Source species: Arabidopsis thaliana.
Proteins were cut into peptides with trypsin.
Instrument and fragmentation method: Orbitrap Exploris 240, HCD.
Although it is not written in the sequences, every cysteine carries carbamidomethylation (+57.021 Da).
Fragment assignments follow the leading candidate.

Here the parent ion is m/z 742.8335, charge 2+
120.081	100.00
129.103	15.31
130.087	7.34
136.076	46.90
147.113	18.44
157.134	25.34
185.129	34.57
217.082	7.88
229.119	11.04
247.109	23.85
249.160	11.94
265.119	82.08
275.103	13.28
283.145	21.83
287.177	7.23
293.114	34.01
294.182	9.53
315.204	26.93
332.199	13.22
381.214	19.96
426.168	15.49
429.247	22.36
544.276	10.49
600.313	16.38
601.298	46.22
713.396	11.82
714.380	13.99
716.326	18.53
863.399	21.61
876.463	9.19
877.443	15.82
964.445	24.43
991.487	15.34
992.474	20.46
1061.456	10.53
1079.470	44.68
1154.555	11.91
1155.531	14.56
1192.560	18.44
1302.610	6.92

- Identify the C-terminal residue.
  K (lysine).

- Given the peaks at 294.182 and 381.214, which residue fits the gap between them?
  Observed difference: 87.032. Matching residue: serine (S). Residue mass: 87.032.

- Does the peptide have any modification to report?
  Negative.

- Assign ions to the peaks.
  147.113 -> y1; 294.182 -> y2; 381.214 -> y3; 544.276 -> y4; 601.298 -> y5; 716.326 -> y6; 863.399 -> y7; 964.445 -> y8; 1079.470 -> y9; 1192.560 -> y10; 293.114 -> b2; 129.103 -> y1-H2O; 130.087 -> y1-NH3; 1061.456 -> y9-H2O; 275.103 -> b2-H2O; 265.119 -> a2; 217.082 -> int. DT; 229.119 -> int. ID; 120.081 -> imm. F; 136.076 -> imm. Y

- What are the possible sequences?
  1. EYIDTFDGYSFK | confident, 99%
Likely co-fragmented peptide: LAFYDYIGNNPAK (2+), giving 185.129 -> b2; 315.204 -> y3; 332.199 -> b3; 429.247 -> y4; 600.313 -> y6; 713.396 -> y7; 876.463 -> y8; 991.487 -> y9; 1154.555 -> y10